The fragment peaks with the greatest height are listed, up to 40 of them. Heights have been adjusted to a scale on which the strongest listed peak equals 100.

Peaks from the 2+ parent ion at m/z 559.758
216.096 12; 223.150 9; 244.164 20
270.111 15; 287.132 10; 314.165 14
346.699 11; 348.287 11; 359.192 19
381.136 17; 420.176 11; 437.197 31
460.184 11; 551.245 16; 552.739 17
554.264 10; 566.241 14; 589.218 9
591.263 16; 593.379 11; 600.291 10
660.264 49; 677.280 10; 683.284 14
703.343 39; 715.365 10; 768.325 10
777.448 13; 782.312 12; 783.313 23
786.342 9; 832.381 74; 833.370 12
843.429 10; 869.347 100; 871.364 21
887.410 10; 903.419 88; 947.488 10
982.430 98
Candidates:
1. SQAELC[+57.0215]ADPK 0.99
Modifications: carbamidomethylation on C6; Formula: C45H75N13O18S; Share of listed intensity explained: 34%; Bonds covered: 5 of 9; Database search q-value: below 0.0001; Protein match: C-C motif chemokine 21 (CCL21, O00585); Taxon: Homo sapiens
Assignments: 244.164 y2 | 359.192 y3 | 703.343 y6 | 832.381 y7 | 903.419 y8 | 216.096 b2 | 287.132 b3 | 270.111 b3-17 | 551.245 parent-17(2+) | 460.184 int LC[+57.0215]AD

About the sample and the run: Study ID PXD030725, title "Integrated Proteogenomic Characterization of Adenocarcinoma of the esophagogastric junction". Sample: Homo sapiens. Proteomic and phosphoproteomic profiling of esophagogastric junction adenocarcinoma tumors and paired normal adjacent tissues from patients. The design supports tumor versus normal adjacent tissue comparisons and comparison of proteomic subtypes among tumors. The sample: material: esophagogastric junction tissue. Peptides were produced with trypsin as the protease. Recorded on autoflex.